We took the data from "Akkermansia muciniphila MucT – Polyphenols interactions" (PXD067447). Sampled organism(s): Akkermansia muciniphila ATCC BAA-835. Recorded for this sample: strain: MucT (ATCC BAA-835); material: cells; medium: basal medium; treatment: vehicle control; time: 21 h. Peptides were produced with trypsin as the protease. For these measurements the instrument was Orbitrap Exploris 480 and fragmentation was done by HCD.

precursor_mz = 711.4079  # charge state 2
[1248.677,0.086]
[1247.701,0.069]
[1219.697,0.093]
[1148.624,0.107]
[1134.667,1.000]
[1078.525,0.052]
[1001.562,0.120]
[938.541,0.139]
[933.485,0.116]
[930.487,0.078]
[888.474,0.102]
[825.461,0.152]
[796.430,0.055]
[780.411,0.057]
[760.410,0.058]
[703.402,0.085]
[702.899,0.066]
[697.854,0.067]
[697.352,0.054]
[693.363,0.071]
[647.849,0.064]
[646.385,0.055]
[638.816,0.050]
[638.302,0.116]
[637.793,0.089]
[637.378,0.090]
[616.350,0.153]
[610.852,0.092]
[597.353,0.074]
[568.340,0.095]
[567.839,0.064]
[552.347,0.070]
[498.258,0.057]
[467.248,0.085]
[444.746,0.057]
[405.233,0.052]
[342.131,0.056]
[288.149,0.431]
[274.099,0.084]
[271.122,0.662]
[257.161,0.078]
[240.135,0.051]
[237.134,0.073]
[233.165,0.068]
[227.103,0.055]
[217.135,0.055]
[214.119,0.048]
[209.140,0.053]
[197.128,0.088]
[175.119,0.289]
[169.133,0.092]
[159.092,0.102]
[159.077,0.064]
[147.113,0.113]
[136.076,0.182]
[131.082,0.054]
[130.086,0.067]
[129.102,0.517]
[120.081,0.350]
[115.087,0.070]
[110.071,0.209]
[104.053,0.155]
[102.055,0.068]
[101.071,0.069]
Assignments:
y1	175.119
y6	825.461
y7	938.541
y9	1134.667
y9^2	567.839
b2	288.149
b5	597.353
b6	760.410
b7	888.474
b7^2	444.746
b8	1001.562
b9	1148.624
b10	1247.701
y2-17	257.161
y10-17^2	637.378
b2-17	271.122
b4-17	467.248
a10	1219.697
prec-17^2	702.899
internal PV-28	169.133
internal PV	197.128
Imm-Q	101.071
Imm-M	104.053
Imm-F	120.081
Imm-Y	136.076
prec-17^2+i	703.402
Proposed peptide: MRPVIYQLFVR
Estimated probability: 99%
Could also be: n/a
Mods: none; Molecular formula: C67H108N18O14S; Explained intensity: 59%; Backbone bonds with an ion: 8 of 10; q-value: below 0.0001; Neutral mass: 1420.801 Da; Order not shown by the fragments: M1-R2, P3-V4